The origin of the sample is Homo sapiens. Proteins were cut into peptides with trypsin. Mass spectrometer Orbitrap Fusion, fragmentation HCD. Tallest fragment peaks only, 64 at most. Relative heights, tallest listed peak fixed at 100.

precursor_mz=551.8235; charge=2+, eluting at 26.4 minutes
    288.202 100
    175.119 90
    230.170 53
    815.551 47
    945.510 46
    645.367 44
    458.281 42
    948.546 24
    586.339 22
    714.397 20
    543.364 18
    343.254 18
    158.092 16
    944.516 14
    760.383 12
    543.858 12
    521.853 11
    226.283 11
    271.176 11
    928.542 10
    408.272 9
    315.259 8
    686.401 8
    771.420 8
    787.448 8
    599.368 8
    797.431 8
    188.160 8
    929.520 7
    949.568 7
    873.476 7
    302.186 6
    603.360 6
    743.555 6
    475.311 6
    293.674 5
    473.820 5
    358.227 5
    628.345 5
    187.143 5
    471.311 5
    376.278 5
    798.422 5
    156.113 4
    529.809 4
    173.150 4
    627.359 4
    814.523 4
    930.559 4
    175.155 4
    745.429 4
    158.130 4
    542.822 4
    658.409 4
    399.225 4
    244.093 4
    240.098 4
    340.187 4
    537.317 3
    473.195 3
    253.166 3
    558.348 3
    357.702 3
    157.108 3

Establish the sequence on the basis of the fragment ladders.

Precursor record: m/z 551.8235 | charge 2+ | neutral mass 1101.632 Da.

The y series is read from the C-terminus and starts from water plus a proton (19.018):
y1 175.119: +156.101 = R
y2 288.202: +113.083 = L/I
y(n) 645.367: +357.165 = a stretch of undetermined residues
The gap from the last y ion to the whole peptide (MH+) is 457.27, which corresponds to a gap that could be D + L/I, or E + V, or M + P, after taking off the terminal +229.16

b series, N-terminal end first, starting from the mass of a proton (1.007):
b1 343.254: +342.247 = L/I with the terminal +229.16
b2 458.281: +115.027 = D
b3 586.339: +128.058 = Q
b4 714.397: +128.058 = Q
From the last b ion up to MH+ less water: 370.23 = a stretch of undetermined residues

From b 714.397, y 288.202 and the neutral mass: 101.05 = T

So the match is (+229.16)-LDQQTLR, and its mass works out to 1101.635 Da. The mass differences alone cannot distinguish L from I.

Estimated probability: 99%
Annotation: 288.202 -> y2+, 175.119 -> y1+, 230.170 -> intact tag, 645.367 -> y5+, 458.281 -> b2+, 586.339 -> b3+, 714.397 -> b4+, 343.254 -> b1+, 158.092 -> y1-NH3+, 271.176 -> y2-NH3+, 315.259 -> a1+, 686.401 -> a4+, 797.431 -> b5-H2O+, 628.345 -> y5-NH3+, 798.422 -> b5-NH3+, 627.359 -> y5-H2O+, 542.822 -> p-H2O++, 244.093 -> int DQ, 473.195 -> int DQQT, 558.348 -> a3+, 157.108 -> y1-H2O+